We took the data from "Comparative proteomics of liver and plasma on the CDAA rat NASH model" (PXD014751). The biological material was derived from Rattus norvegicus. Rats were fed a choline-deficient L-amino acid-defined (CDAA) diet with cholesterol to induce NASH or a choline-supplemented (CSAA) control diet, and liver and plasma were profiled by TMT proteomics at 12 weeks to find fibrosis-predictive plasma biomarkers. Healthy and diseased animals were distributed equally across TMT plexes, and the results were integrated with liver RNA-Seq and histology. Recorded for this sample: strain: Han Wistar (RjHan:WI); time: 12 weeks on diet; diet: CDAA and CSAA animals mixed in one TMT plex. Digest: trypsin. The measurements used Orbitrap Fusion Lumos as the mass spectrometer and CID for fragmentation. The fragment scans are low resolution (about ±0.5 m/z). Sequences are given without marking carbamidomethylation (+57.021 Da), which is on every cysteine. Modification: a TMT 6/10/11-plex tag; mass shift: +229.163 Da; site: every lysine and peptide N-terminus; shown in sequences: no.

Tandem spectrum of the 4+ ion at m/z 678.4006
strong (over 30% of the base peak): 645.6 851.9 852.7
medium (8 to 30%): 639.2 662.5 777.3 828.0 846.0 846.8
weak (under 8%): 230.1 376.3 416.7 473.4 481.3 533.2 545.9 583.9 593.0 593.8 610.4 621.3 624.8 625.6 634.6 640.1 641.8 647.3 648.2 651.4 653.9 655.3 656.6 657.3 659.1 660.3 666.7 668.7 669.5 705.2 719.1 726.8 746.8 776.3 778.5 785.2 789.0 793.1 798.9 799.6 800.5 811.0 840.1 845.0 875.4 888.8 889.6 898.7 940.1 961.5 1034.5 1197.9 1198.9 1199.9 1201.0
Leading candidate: SSEEDKKEEEVKK, 0.99
Formula: C104[13C]20H209N22[15N]5O38
Error: -1.5 ppm
Cleavages seen: 8 of 12
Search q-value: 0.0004
Precursor neutral mass: 2709.573 Da
Labelled peaks:
645.6 y8+++
777.3 b5
662.5 b4
940.1 b10++
545.9 y5++
778.5 b5 isotope
811.0 b8++
1197.9 y12++
875.4 b9++
789.0 y7++
610.4 y6++